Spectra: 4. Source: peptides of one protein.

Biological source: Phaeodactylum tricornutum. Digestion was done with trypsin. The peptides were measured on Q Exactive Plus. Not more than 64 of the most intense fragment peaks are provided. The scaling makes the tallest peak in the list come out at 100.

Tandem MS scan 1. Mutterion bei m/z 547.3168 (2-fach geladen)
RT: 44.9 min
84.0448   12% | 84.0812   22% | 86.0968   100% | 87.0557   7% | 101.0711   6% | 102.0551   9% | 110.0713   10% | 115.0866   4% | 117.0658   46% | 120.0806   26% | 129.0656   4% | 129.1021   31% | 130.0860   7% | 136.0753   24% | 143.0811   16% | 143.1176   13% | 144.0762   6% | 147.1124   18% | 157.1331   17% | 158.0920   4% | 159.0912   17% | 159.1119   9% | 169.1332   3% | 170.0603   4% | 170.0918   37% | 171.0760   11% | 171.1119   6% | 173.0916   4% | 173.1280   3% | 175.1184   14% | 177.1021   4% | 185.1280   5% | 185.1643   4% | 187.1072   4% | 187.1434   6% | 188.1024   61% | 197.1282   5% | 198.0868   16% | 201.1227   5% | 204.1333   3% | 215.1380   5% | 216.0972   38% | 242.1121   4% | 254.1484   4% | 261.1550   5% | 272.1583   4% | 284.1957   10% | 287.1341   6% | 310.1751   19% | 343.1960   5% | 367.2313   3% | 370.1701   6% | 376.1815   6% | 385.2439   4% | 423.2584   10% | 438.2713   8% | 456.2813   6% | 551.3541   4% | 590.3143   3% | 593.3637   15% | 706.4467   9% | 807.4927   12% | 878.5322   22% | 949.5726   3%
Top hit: [+57.0215]-SAATIGLLYK
Estimated confidence: 0.85
Ion assignments: 147.1124: y1; 310.1751: y2; 423.2584: y3; 593.3637: y5; 706.4467: y6; 807.4927: y7; 878.5322: y8; 949.5726: y9; 216.0972: b2; 287.1341: b3; 129.1021: y1-H2O; 130.0860: y1-NH3; 198.0868: b2-H2O; 370.1701: b4-H2O; 117.0658: a1; 188.1024: a2; 115.0866: int. AA-CO; 143.0811: int. AA; 143.1176: int. IG-CO; 171.1119: int. IG; 173.0916: int. AT; 187.1434: int. TI-CO; 197.1282: int. TI-H2O; 215.1380: int. TI; 254.1484: int. TIG-H2O; 272.1583: int. TIG; 284.1957: int. IGL; 343.1960: int. ATIG; 385.2439: int. TIGL; 84.0812: immonium K-NH3; 86.0968: immonium L/I; 136.0753: immonium Y

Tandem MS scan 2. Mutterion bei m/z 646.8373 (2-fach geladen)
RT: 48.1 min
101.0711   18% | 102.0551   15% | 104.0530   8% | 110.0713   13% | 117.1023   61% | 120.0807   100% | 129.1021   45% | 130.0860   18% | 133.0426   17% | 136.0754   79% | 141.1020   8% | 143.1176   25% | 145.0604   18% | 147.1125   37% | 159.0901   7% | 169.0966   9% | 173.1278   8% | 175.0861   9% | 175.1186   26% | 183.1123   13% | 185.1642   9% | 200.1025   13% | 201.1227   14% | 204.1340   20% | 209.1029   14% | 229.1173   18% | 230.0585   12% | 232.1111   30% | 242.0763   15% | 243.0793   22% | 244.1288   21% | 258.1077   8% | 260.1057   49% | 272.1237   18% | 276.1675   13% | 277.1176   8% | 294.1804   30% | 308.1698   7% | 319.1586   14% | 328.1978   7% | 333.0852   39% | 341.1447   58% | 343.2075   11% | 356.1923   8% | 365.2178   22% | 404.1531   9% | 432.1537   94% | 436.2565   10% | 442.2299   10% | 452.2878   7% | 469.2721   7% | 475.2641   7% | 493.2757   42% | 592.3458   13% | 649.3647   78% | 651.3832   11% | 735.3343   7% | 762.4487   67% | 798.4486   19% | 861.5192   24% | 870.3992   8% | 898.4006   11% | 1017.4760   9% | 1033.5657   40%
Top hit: VC[+57.0215]D[+57.0215]VLGVGAAFK
Estimated confidence: 0.90
Ion assignments: 147.1125: y1; 294.1804: y2; 365.2178: y3; 436.2565: y4; 493.2757: y5; 592.3458: y6; 649.3647: y7; 762.4487: y8; 861.5192: y9; 1033.5657: y10; 260.1057: b2; 432.1537: b3; 129.1021: y1-H2O; 130.0860: y1-NH3; 276.1675: y2-H2O; 232.1111: a2; 200.1025: int. GAA; 244.1288: int. D[+57.0215]V-CO; 272.1237: int. D[+57.0215]V; 333.0852: int. C[+57.0215]D[+57.0215]; 442.2299: int. D[+57.0215]VLG; 120.0807: immonium F; 133.0426: immonium C(cam)

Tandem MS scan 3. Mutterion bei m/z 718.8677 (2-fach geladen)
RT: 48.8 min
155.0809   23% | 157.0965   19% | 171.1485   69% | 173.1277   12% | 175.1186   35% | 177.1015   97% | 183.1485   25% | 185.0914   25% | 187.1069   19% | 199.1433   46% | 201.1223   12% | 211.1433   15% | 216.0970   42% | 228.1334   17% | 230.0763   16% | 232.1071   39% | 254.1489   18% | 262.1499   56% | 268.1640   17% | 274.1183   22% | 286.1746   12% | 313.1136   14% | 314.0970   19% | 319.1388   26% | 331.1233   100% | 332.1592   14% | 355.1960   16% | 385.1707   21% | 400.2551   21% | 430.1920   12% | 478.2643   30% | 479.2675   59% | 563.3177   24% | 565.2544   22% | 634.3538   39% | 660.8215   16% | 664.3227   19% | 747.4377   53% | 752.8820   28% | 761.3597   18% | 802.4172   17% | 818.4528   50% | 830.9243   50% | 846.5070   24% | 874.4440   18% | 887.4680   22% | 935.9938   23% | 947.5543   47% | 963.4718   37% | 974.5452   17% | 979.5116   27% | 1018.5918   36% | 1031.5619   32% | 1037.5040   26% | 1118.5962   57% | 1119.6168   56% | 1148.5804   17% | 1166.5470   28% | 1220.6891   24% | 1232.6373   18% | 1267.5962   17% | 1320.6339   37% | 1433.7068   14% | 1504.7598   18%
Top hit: [+57.0215]-FNSGGVVSAC[+57.0215]LIR
Estimated confidence: 0.85
Ion assignments: 175.1186: y1; 818.4528: y7; 974.5452: y9; 1031.5619: y10; 1118.5962: y11; 1232.6373: y12; 319.1388: b2; 177.1015: a1; 268.1640: int. VVS-H2O; 286.1746: int. VVS

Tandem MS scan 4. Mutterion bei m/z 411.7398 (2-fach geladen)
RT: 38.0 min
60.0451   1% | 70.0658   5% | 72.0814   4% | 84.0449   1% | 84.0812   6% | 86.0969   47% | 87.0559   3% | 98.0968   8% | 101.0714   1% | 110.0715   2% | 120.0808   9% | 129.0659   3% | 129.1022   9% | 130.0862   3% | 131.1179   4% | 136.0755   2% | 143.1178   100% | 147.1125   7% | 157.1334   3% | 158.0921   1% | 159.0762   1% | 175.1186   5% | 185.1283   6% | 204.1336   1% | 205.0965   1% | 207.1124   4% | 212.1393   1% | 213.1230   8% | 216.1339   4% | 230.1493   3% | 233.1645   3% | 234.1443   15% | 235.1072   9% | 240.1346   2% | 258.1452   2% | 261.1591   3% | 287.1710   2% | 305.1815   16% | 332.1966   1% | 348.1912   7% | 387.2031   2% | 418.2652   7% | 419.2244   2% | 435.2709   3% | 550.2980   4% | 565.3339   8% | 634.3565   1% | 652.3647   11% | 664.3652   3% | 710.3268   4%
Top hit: [+57.0215]-LSFLASK
Estimated confidence: 0.90
Ion assignments: 147.1125: y1; 234.1443: y2; 305.1815: y3; 418.2652: y4; 565.3339: y5; 652.3647: y6; 258.1452: b2; 129.1022: y1-H2O; 130.0862: y1-NH3; 216.1339: y2-H2O; 287.1710: y3-H2O; 634.3565: y6-H2O; 240.1346: b2-H2O; 387.2031: b3-H2O; 143.1178: a1; 230.1493: a2; 157.1334: int. LA-CO; 159.0762: int. AS; 185.1283: int. LA; 207.1124: int. SF-CO; 233.1645: int. FL-CO; 235.1072: int. SF; 261.1591: int. FL; 332.1966: int. FLA; 348.1912: int. SFL; 60.0451: immonium S; 84.0812: immonium K-NH3; 86.0969: immonium L/I; 120.0808: immonium F

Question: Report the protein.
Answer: Uncharacterized protein (PHATRDRAFT_50236, B7GDE6).

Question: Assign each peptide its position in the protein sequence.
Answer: LSFLASK (89-95), SAATIGLLYK (174-183), VCDVLGVGAAFK (201-212), FNSGGVVSACLIR (222-234).

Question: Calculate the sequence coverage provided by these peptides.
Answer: 16%, that is 42 of 264 residues.